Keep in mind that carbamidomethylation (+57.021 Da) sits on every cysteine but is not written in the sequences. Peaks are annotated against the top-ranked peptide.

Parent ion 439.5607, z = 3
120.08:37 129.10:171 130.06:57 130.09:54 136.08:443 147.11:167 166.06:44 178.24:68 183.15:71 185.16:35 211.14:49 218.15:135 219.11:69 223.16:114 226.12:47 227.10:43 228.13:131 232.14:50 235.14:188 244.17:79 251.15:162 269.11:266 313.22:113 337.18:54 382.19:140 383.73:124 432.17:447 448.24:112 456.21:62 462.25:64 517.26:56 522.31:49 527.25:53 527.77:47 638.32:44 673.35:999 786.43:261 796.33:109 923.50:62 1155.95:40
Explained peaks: 673.35 is y6; 432.17 is YMH internal; 136.08 is imm(Y); 269.11 is MH internal; 786.43 is y7; 235.14 is a2; 129.10 is y1-H2O; 147.11 is y1; 251.15 is HL internal; 382.19 is MHL internal; 218.15 is y2; 223.16 is HL-CO internal; 448.24 is y4; 183.15 is LP-CO internal; 462.25 is y8++; 923.50 is y8; 456.21 is PQTE internal; 130.09 is y1-NH3; 337.18 is y6++; 527.25 is PQTEA internal; 211.14 is LP internal; 226.12 is PQ internal; 527.77 is y9++
Call: VYMHLPQTEAK (prob. 99%)
Mass error: +0.6 ppm | Intensity explained: 78% | Backbone bonds with an ion: 7 of 10 | Order taken from the database: V1-Y2, P6-Q7, T8-E9

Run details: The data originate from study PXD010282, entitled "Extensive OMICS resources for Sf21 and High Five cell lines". Organisms in this study: Spodoptera frugiperda and Trichoplusia ni. The peptides come from proteins digested with trypsin. Peaks come from MaxQuant's processed lists, in which most multiply charged fragments are given as 1+.